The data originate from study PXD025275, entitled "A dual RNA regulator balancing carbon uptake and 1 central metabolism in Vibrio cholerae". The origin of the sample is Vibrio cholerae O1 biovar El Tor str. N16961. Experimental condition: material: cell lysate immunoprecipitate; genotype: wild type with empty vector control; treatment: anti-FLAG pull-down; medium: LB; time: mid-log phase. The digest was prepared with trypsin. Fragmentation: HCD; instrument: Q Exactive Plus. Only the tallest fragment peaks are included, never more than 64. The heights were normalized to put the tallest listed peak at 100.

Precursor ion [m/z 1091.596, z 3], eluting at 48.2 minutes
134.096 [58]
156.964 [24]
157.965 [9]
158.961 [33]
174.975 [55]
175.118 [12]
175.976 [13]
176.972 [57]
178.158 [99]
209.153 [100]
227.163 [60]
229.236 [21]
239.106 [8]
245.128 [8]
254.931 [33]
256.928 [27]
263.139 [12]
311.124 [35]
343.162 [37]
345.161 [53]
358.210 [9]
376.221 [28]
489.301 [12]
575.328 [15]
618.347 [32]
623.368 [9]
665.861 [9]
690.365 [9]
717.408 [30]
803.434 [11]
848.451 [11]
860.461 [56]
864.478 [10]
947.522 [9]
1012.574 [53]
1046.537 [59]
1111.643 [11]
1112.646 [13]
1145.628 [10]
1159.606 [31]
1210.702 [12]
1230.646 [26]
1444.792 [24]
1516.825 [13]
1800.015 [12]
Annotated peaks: 1046.54 is b9 | 860.46 is y8 | 1159.61 is y10 | 1230.65 is y11 | 575.33 is y5 | 175.12 is y1 | 803.43 is y7 | 690.37 is y6
Peptide: QETMQTTLIVLAVSIVMALALWGIDGIMVR (60%)